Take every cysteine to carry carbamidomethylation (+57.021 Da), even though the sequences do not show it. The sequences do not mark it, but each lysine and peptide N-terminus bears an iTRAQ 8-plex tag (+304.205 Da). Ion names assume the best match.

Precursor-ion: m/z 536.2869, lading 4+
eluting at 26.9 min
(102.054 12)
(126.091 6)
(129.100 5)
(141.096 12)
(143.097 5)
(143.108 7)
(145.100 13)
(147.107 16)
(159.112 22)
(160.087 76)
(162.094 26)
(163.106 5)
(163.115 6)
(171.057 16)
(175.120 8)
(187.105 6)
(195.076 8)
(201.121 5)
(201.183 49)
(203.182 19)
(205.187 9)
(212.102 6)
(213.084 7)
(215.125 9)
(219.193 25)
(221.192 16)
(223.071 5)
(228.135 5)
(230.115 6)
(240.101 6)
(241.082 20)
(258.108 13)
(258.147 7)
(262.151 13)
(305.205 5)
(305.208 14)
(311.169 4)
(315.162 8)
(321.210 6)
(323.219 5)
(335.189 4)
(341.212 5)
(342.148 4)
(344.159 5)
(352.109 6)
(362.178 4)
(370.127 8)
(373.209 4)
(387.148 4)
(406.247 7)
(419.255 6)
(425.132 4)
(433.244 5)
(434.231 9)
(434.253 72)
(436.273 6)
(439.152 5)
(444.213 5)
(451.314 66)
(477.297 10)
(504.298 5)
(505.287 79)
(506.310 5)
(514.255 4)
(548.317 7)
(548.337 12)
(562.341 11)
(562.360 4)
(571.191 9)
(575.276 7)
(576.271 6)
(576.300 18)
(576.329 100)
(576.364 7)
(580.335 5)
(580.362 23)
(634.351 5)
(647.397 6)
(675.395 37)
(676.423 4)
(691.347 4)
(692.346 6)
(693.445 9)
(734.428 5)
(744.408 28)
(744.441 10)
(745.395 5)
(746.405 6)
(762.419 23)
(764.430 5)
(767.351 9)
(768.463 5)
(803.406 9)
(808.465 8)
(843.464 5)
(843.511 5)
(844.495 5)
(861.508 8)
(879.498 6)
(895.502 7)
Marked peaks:
ion	m/z
immonium E	102.05
internal-QEE	387.15
b1	434.25
y1	451.31
a2	477.30
b2	505.29
a3	548.34
y2-18	562.34
b3	576.33
y2	580.36
a4	647.40
b4	675.40
y3-17	676.42
y3	693.45
a5	734.43
b5-18	744.41
b5	762.42
y4	808.47
b6	861.51
y5	895.50
Sequence: EAAVSVQEESDLEK (99%)
Modified residues: only the fixed ones
Formula: C77[13C]14H152N22[15N]2O34
Matched intensity: 41%
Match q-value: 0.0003
From protein: Cytoplasmic dynein 1 intermediate chain 2 (Dync1i2, O88487)
Residues: 42-55
Organism: Mus musculus
Observed mass: 2141.118 Da

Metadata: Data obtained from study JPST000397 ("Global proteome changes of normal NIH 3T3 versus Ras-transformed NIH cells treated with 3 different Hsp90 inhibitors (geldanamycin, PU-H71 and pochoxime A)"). The analysed material came from Mus musculus. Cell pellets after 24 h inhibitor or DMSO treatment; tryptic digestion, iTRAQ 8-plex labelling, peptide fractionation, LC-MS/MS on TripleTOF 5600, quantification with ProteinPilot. Conditions of this sample: material: cultured fibroblast cells; time: 24 h treatment; medium: DMEM with 10% fetal bovine serum; mixed in run: normal NIH-3T3 and Ras-transformed NIH-3T3 cells treated with vehicle (DMSO), geldanamycin, PU-H71 or pochoxime A. Digestion: trypsin. The peptides were measured on TripleTOF 5600.